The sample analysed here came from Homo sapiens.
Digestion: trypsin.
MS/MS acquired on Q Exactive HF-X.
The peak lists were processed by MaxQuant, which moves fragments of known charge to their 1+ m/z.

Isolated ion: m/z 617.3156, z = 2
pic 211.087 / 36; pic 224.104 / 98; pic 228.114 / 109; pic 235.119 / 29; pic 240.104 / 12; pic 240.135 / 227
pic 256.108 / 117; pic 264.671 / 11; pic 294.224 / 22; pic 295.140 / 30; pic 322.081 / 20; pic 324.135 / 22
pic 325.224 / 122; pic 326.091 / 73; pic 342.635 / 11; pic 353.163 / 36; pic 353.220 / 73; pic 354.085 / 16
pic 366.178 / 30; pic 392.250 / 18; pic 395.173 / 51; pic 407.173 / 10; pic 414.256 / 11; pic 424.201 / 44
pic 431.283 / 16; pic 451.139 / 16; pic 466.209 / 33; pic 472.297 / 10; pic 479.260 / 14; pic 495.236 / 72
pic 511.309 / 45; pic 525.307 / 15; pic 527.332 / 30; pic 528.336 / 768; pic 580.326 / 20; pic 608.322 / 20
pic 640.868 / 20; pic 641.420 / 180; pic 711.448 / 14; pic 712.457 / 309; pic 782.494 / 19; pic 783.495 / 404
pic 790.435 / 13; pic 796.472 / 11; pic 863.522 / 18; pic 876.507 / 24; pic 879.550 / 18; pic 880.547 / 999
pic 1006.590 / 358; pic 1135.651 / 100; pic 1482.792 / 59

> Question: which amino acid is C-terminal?
Arginine, R.

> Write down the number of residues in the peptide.
The peptide is 10 residues long.

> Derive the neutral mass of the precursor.
Taking the proton mass 1.00728 off the m/z and then multiplying by 2 gives 1232.617 Da.

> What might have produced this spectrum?
  S[Phospho]WPAAIPHLR[Label:13C(6)] [99%]

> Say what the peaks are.
internal PH 235.119, internal PAA 240.135, b(2)-H3PO4 256.108, y(2) 294.224, a(2) 326.091, b(3)-H3PO4 353.163, internal PAAI 353.220, b(2) 354.085, y(7)^2 392.250, y(3)-NH3 414.256, b(4)-H3PO4 424.201, y(3) 431.283, b(3) 451.139, b(5)-H3PO4 495.236, y(4)-NH3 511.309, y(9)-NH3^2 525.307, y(4) 528.336, b(6)-H3PO4 608.322, y(5) 641.420, y(6) 712.457, y(7) 783.495, y(8)-NH3 863.522, y(8) 880.547